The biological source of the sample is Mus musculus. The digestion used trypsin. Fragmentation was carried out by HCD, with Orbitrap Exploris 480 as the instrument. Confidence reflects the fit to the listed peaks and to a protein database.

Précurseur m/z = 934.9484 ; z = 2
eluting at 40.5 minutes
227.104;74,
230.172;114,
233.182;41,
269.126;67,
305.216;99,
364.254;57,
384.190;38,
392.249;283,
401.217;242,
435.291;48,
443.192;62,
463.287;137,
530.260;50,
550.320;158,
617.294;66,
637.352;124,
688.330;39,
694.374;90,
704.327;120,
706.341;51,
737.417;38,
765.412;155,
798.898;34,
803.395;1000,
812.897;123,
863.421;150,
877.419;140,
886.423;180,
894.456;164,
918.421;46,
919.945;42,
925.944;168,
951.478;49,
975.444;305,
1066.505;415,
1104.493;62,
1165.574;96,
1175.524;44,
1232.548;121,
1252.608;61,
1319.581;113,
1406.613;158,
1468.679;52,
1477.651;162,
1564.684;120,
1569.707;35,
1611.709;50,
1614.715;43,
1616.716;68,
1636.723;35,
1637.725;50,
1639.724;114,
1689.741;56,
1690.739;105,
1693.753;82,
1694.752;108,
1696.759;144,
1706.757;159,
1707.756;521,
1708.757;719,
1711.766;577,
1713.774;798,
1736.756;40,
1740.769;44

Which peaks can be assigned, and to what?
y3 +REP: 401.22
y4 +E: 530.26
y5 +S: 617.29
y6 +S: 704.33
y7 +V: 803.40
y8 +D: 918.42
y9 +G: 975.44
y10 +E: 1104.49
y11 +A: 1175.52
y12 +G: 1232.55
y13 +S: 1319.58
y14 +S: 1406.61
y15 +A: 1477.65
b1 +[+304.2071]-S: 392.25
b2 +A: 463.29
b3 +S: 550.32
b4 +S: 637.35
b5 +G: 694.37
b6 +A: 765.41
b7 +E: 894.46
b8 +G: 951.48
b9 +D: 1066.51
b10 +V: 1165.57
b11 +S: 1252.61
b13 +SE: 1468.68
b14 2+ +R: 812.90
b15 2+ +E: 877.42
y2-H2O: 227.10
y3-NH3: 384.19
a1: 364.25
a2: 435.29
a6: 737.42
p-H2O 2+: 925.94
intact tag: 305.22

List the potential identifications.
[+304.2071]-SASSGAEGDVSSEREP
Confidence in the match: very high, 99%

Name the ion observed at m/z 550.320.
m/z 550.320 = b3; the first 3 residues (SAS), charge 1+.

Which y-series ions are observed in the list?
y3, y4, y5, y6, y7, y8, y9, y10, y11, y12, y13, y14 and y15.